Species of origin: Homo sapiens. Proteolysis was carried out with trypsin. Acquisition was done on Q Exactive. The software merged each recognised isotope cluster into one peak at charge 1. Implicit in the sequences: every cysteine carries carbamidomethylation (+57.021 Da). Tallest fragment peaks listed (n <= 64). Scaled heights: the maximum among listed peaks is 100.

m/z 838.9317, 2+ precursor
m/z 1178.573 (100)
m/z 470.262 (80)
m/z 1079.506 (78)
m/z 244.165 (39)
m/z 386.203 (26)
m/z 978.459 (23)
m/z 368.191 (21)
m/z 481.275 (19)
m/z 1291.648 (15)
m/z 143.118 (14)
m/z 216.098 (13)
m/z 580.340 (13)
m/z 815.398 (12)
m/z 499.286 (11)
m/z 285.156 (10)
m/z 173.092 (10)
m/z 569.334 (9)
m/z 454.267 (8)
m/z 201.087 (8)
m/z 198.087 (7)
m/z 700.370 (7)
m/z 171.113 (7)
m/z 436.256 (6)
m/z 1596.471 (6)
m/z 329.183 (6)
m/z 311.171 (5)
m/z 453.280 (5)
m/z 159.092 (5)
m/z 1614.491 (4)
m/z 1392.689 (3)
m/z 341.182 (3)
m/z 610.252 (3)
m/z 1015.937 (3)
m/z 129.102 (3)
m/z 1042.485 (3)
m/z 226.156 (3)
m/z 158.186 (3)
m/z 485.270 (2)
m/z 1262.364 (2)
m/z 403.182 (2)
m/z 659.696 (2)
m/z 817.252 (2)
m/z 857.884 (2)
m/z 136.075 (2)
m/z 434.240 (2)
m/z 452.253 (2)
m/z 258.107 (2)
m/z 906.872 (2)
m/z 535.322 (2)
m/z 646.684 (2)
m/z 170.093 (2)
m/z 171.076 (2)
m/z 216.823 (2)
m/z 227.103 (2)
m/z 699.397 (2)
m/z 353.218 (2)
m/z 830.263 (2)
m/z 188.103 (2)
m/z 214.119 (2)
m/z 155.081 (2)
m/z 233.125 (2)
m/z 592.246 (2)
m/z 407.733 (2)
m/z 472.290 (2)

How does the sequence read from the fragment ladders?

The precursor at m/z 838.9317, charge 2+, has a neutral mass of 1675.849 Da.

Stepping through the y ions from the C-terminus, beginning from water plus a proton (19.018):
y2 244.165: +225.147 = tentatively K + P, order unknown
y4 470.262: +226.097 = tentatively E + P, order unknown
y5 569.334: +99.072 = V
y6 700.370: +131.036 = M
y7 815.398: +115.028 = D
y8 978.459: +163.061 = Y
y9 1079.506: +101.047 = T
y10 1178.573: +99.067 = V
y11 1291.648: +113.075 = L/I
Subtract the last y ion from the whole peptide (MH+): 385.21 = a gap of unknown composition

b series, N-terminal residue first, counted from a proton (1.007):
b2 171.113: +170.106 = tentatively A + V, or G + L/I, order unknown
b3 285.156: +114.043 = N
b4 386.203: +101.047 = T
b5 499.286: +113.083 = L/I
b7 699.397: +200.111 = tentatively L/I + S, or T + V, order unknown

So far the sequence reads (170.106 Da)NTLVTYDMV(226.097 Da)(225.147 Da), with masses in place of the unread parts. Mass does not tell L from I, so L stands for either.

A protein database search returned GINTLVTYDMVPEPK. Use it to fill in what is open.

The gap of 170.106 is GI, calculated 170.106.
The gap of 226.097 is PE, calculated 226.095.
The gap of 225.147 is PK, calculated 225.148.
Its calculated mass is 1675.849 Da, and the precursor gives 1675.849.

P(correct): 99%
Peaks accounted for:
129.102,y1-H2O
136.075,Y immonium
143.118,a2
171.113,b2
188.103,int(NT-CO)
198.087,int(NT-H2O)
216.098,int(NT)
226.156,y2-H2O
227.103,int(PE)
244.165,y2
285.156,b3
311.171,int(INT-H2O)
329.183,int(INT)
368.191,b4-H2O
386.203,b4
452.253,y4-H2O
470.262,y4
481.275,b5-H2O
499.286,b5
569.334,y5
580.340,b6-H2O
699.397,b7
700.370,y6
815.398,y7
978.459,y8
1079.506,y9
1178.573,y10
1291.648,y11